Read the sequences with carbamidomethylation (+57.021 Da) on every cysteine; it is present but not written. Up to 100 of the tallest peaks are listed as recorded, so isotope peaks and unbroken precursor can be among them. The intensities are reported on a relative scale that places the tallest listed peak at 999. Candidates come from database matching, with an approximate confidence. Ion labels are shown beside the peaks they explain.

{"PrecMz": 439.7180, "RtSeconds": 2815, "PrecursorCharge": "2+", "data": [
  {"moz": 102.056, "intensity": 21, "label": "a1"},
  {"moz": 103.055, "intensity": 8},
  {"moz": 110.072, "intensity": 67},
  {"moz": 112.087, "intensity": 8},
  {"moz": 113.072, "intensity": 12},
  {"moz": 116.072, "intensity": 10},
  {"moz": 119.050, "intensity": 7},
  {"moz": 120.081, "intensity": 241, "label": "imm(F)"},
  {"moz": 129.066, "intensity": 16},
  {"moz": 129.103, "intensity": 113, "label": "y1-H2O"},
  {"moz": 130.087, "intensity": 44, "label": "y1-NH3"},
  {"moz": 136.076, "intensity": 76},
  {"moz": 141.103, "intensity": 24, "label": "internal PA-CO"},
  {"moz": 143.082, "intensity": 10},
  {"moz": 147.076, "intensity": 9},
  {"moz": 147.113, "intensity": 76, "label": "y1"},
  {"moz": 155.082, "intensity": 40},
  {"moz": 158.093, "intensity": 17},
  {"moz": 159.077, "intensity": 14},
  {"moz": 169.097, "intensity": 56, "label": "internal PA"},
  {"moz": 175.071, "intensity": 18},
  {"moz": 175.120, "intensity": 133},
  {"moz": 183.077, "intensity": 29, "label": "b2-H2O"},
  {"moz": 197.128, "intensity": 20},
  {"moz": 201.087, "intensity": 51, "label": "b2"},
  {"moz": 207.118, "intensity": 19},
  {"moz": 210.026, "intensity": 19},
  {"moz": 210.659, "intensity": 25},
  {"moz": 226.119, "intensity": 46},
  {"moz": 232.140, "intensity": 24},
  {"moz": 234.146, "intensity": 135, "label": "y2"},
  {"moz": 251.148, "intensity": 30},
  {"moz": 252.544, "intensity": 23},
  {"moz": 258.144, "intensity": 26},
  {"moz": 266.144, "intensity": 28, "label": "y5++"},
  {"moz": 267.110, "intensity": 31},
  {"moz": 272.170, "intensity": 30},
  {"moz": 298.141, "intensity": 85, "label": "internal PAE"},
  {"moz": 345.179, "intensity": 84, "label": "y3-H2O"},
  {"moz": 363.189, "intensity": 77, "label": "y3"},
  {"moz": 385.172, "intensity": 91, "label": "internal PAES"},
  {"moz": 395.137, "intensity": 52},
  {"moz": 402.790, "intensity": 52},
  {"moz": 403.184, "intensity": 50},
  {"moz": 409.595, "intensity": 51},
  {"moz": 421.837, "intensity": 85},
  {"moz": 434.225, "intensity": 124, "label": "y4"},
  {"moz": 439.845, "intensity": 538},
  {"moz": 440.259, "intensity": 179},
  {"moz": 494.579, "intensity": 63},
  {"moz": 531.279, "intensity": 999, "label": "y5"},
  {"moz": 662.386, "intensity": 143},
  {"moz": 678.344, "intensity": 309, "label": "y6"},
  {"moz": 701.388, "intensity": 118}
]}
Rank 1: EAFPAESK (confidence 99%)
Modifications: none | Formula: C39H59N9O14 | Bonds covered: 6 of 7 | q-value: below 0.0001 | Measured neutral mass: 877.421 Da | Residues whose order the peaks leave open: E1-A2

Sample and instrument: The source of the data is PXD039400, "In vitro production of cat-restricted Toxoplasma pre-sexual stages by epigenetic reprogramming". The study covers Homo sapiens and Toxoplasma gondii RH. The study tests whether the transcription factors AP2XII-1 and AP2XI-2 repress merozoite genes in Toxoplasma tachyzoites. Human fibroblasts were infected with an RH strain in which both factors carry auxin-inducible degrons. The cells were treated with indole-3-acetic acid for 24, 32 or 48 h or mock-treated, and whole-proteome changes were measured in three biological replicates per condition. Experimental condition: strain: RH AP2XII-1 mAID / AP2XI-2 mAID; material: infected human foreskin fibroblast cells; genotype: AP2XII-1 and AP2XI-2 conditional double knockdown (auxin-inducible degron); treatment: indole-3-acetic acid (AP2 depletion); time: 48 h; medium: DMEM with 10% fetal bovine serum. Protease: trypsin. These spectra were measured on Q Exactive HF.